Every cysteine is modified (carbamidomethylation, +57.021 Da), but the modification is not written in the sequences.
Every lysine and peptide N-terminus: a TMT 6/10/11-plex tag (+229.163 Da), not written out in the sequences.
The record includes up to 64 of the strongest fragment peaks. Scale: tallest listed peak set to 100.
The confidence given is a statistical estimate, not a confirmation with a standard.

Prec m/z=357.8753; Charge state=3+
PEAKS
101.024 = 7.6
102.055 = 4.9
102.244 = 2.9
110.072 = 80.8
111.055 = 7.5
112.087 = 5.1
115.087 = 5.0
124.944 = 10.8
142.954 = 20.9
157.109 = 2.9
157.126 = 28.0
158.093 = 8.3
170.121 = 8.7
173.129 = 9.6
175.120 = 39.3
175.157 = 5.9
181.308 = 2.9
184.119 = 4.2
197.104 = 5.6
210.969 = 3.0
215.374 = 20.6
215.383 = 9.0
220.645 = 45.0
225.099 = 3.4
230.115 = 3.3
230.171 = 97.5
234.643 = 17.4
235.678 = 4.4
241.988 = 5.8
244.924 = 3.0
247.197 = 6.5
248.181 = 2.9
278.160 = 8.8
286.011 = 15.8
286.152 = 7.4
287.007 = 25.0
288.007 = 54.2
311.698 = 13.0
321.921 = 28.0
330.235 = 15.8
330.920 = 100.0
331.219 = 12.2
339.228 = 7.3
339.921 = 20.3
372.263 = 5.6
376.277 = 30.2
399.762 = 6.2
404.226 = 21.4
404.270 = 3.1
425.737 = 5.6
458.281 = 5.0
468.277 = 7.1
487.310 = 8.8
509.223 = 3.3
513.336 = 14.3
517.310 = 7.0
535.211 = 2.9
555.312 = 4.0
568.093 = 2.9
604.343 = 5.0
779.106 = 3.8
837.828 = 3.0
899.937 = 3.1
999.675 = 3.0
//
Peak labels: 175.120 y1 | 404.226 y3 | 517.310 y4 | 604.343 y5 | 331.219 b1 | 468.277 b2 | 234.643 b2++ | 555.312 b3 | 278.160 b3++ | 157.109 y1-H2O | 158.093 y1-NH3 | 286.152 y2-NH3 | 110.072 imm(H) | 112.087 imm(R-NH3) | 230.171 tag ion
Potential peptides:
1. THSLTQR (good, 90%)
Calculated mass: 1070.6035 Da
Precursor mass error: +0.5 ppm
Share of listed intensity explained: 35%
Backbone bonds with an ion: 5 of 6
Taxon: Homo sapiens
Measured neutral mass: 1070.604 Da
Order not shown by the fragments: T5-Q6

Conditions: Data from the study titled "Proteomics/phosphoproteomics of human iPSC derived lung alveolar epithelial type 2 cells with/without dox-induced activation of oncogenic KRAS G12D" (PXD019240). organism=Homo sapiens. The peptides come from proteins digested with trypsin. The instrument used was Q Exactive HF-X. Note that fragments of known charge are reported as if singly charged.